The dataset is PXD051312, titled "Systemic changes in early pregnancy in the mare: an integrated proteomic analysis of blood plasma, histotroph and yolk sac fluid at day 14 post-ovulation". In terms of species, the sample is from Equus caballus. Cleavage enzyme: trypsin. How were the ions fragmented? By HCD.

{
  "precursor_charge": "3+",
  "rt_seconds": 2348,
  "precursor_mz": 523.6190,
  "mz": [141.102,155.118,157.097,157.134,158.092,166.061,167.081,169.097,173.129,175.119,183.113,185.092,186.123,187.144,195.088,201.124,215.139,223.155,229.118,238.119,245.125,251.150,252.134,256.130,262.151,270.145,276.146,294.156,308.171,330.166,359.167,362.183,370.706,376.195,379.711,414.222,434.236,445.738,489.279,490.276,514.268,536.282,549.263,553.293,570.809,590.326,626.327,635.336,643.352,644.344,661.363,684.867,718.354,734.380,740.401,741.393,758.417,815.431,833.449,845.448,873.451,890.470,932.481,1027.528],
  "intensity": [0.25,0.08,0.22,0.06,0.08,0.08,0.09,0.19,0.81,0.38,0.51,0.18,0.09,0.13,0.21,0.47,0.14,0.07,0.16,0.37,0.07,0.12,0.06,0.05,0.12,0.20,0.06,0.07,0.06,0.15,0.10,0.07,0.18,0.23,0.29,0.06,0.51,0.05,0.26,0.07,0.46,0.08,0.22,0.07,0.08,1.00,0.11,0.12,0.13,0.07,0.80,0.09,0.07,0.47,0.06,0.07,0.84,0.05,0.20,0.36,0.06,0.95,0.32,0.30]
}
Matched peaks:
* 175.119 = y1
* 262.151 = y2
* 434.236 = y4
* 549.263 = y5
* 734.380 = y7
* 833.449 = y8
* 890.470 = y9
* 445.738 = y9^2
* 1027.528 = y10
* 514.268 = y10^2
* 570.809 = y11^2
* 635.336 = y12^2
* 684.867 = y13^2
* 201.124 = b2
* 158.092 = y1-NH3
* 245.125 = y2-NH3
* 815.431 = y8-H2O
* 873.451 = y9-NH3
* 626.327 = y12-H2O^2
* 183.113 = b2-H2O
* 661.363 = b6-H2O
* 173.129 = a2
* 157.097 = int(GV)
* 186.123 = int(GK)
* 195.088 = int(HG)
* 223.155 = int(IH-CO)
* 229.118 = int(VE)
* 251.150 = int(IH)
* 294.156 = int(HGV)
* 308.171 = int(IHG)
* 330.166 = int(TVE)
Interpretation: VTVEIHGVGKDTASR, probability 0.99
Modified residues: none | Calculated monoisotopic mass: 1567.8318 Da | Matched intensity: 56% | Bond coverage: 11 of 14 | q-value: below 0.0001 | Order not fixed by the main ion series: V1-T2, G9-K10, T12-A13